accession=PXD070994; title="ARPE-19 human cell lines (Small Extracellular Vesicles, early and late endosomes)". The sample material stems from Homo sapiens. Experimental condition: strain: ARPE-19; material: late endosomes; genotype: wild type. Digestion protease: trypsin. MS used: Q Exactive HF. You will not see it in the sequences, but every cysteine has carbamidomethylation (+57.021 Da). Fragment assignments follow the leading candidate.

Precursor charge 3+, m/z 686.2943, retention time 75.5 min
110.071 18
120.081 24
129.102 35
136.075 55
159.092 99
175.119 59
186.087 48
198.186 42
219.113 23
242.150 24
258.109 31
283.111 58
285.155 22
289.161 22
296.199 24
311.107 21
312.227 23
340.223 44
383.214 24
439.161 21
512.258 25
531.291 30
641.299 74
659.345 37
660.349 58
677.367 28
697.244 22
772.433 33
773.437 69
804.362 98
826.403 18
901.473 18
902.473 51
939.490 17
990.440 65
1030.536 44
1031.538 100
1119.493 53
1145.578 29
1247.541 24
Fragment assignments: 110.071 [imm. H] | 136.075 [imm. Y] | 159.092 [imm. W] | 175.119 [y(1)] | 242.150 [internal-IQ] | 258.109 [internal-QE] | 283.111 [a(2)] | 311.107 [b(2)] | 383.214 [y(3)] | 439.161 [b(3)] | 512.258 [y(4)] | 641.299 [y(5)] | 697.244 [b(5)] | 804.362 [y(6)] | 990.440 [y(7)] | 1119.493 [y(8)] | 1247.541 [y(9)]
Peptide candidates:
  M(ox)YQEEIQEWYEEHAR, 99%
Modified residues: oxidation on M1
Theoretical neutral mass: 2055.8633 Da
Precursor mass error: -1.1 ppm
Share of listed intensity explained: 48%
Cleavages seen: 11 of 14
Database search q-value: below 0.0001
Residues whose order the peaks leave open: M1-Y2, H13-A14